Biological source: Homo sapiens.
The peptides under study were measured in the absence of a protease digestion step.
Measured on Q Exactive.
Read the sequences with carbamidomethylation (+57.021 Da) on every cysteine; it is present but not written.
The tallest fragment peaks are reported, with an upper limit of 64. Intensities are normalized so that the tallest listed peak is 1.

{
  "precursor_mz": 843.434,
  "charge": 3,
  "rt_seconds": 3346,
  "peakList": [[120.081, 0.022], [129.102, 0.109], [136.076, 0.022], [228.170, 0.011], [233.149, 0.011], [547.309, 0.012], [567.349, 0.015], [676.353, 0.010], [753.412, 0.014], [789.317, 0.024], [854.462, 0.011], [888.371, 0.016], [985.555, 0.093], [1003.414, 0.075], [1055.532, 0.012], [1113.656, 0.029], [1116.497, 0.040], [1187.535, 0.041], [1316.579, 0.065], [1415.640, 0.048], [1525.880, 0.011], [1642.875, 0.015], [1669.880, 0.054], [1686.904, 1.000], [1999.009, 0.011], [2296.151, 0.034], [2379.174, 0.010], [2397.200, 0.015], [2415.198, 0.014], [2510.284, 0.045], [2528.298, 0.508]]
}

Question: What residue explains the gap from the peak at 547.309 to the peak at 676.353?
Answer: The residue matching the gap of 129.044 is glutamate (E), residue mass 129.043.

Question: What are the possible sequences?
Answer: (+42.01)-SREMQDVDLAEVKPLVEKGETI
Estimated confidence: almost certain, 99%

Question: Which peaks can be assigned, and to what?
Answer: y2 at 233.149 | y5 at 547.309 | int. PLVEK at 567.349 | y6 at 676.353 | b6 at 789.317 | y9 at 985.555 | b8 at 1003.414 | b18 2+ at 1055.532 | y10 at 1113.656 | b9 at 1116.497 | b10 at 1187.535 | b11 at 1316.579 | b12 at 1415.640 | y14 at 1525.880 | b20 at 2296.151 | b21-H2O at 2379.174 | b21 at 2397.200 | precursor at 2528.298

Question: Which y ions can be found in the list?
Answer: y2, y5, y6, y9, y10 and y14.